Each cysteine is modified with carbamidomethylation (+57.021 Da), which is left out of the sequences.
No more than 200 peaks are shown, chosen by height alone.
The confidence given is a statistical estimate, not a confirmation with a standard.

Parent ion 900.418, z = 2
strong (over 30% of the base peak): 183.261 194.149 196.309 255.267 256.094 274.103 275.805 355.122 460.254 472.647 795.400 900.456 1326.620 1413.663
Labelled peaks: y4 460.254; y7 795.400; y12 1326.620; y13 1413.663; b3 274.103; b3-H2O 256.094
Sequence: ASDLSDSSELATYGQQK
Est. probability: 90%
Chemical formula: C74H118N20O32
Monoisotopic mass: 1798.8221 Da
Matched intensity: 54%
Bond coverage: 5 of 16
Protein: Protein phosphatase 1 regulatory subunit 16A isoform X1 (LOC113501542, A0A7E5WCS4)
Protein's organism: Trichoplusia ni
Precursor neutral mass: 1798.821 Da
Residues whose order the peaks leave open: A1-D3, D6-L10, A11-Y13, G14-K17

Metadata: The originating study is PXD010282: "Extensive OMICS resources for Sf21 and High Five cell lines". Species in the dataset: Spodoptera frugiperda and Trichoplusia ni. Sample conditions: strain: High Five; material: cells; extract: tryptic peptides, high pH reversed-phase prefractionated; method: MaxQuant Andromeda peak list, HCD FTMS. The digest was prepared with trypsin. The peak lists were processed by MaxQuant, which moves fragments of known charge to their 1+ m/z.